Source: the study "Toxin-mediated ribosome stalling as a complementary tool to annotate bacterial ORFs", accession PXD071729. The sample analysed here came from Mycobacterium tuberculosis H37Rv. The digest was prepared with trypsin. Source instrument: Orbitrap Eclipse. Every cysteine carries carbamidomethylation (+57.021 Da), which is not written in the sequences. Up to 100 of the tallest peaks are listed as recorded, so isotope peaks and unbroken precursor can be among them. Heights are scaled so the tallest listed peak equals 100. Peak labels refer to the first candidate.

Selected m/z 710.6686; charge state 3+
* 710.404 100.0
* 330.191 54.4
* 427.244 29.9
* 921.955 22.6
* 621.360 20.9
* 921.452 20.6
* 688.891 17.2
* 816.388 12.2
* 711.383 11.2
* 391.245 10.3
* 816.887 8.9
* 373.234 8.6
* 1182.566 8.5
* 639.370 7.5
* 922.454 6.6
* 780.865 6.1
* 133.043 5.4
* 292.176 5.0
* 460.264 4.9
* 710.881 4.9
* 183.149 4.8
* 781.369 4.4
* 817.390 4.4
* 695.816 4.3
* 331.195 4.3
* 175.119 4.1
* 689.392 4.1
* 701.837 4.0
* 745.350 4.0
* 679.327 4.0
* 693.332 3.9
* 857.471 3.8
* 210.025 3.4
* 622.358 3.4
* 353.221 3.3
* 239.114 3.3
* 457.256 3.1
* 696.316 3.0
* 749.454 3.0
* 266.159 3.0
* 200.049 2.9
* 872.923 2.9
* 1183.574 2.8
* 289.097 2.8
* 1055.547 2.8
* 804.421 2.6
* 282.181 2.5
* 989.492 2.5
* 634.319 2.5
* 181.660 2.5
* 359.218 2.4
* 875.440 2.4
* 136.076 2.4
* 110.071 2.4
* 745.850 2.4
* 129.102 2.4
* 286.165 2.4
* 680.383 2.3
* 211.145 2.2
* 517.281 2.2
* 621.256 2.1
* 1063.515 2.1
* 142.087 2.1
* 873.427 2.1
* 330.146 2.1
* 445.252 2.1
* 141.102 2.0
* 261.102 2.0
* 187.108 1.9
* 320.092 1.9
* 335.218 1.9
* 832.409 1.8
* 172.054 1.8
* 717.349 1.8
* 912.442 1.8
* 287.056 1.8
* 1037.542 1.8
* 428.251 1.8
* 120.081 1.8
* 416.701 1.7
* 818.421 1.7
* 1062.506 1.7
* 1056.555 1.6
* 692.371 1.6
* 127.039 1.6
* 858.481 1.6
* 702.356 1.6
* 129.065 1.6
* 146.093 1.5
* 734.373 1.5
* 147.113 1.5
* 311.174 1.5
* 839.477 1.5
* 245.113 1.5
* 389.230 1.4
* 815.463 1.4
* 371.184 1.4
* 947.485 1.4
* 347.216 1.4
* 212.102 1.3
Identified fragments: y1 = 175.119, y3 = 460.264, y6^2 = 416.701, y12^2 = 695.816, y13^2 = 745.350, y14^2 = 780.865, y15^2 = 816.388, y16^2 = 872.923, y17^2 = 921.452, b2 = 129.065, b3 = 289.097, y17-18^2 = 912.442, a3 = 261.102, C(cam) immonium = 133.043, y12^2 isotope = 696.316, y13^2 isotope = 745.850, y14^2 isotope = 781.369, y15^2 isotope = 816.887, y15^2 2nd isotope = 817.390, y16^2 isotope = 873.427, y17^2 isotope = 921.955, y17^2 2nd isotope = 922.454
Putative peptide: AGCPIAAVSVEAGDEQDRER
Confidence: 99%
Modifications: only the fixed ones | Calculated monoisotopic mass: 2128.9807 Da | Mass error: +1.5 ppm | Explained intensity: 23% | Backbone bonds with an ion: 10 of 19 | Protein: Uncharacterized HTH-type transcriptional regulator Rv0196 (Rv0196, P9WME1) | Location: 95-114 | Organism: Mycobacterium tuberculosis | Precursor neutral mass: 2128.984 Da